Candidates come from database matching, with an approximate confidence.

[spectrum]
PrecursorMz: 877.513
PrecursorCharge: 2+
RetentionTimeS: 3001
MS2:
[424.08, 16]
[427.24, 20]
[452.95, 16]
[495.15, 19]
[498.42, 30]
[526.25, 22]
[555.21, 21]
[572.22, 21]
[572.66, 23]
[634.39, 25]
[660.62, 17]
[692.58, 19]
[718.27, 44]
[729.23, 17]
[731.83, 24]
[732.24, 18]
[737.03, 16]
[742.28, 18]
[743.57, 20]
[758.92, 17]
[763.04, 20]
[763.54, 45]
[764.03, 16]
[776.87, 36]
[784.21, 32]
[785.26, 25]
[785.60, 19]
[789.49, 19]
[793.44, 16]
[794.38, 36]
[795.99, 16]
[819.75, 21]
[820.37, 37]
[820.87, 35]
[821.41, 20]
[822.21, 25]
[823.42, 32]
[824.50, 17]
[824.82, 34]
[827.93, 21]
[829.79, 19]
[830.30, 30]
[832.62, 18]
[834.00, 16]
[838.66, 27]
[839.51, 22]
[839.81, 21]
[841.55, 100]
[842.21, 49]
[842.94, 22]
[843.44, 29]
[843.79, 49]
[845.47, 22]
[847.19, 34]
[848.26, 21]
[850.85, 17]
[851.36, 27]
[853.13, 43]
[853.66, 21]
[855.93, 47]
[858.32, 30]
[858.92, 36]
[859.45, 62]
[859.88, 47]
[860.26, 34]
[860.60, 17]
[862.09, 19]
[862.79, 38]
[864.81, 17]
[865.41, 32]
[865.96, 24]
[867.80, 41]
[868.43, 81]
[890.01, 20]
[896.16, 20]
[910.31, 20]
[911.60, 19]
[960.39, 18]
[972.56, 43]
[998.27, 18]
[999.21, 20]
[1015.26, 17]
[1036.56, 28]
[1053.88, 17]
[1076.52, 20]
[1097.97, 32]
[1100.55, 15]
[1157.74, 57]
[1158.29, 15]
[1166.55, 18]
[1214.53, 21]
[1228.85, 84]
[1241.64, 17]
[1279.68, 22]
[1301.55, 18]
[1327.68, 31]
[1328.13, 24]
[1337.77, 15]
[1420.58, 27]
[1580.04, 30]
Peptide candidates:
1) AIELVAGKESAIAQVVR: 0.99
Molecular formula: C77H136N22O24 | Cleavages seen: 9 of 16 | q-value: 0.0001 | Measured neutral mass: 1753.011 Da
Marked peaks: 427.24 = b4; 498.42 = a5; 526.25 = b5; 785.60 = y15(2+); 842.21 = y16(2+); 843.79 = y8; 868.43 = parent-H2O(2+); 911.60 = b9; 972.56 = y9; 1100.55 = y10; 1157.74 = y11; 1228.85 = y12; 1327.68 = y13; 1580.04 = b16

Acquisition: Sampled organism(s): Arabidopsis thaliana. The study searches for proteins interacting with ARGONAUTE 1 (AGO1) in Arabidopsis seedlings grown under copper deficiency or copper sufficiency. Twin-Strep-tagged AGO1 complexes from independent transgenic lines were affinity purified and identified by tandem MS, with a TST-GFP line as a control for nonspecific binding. Cleavage enzyme: trypsin. The fragmentation method was CID, and the measurements were made on Orbitrap Fusion. Low-resolution MS/MS; allow 0.5 m/z on fragment masses.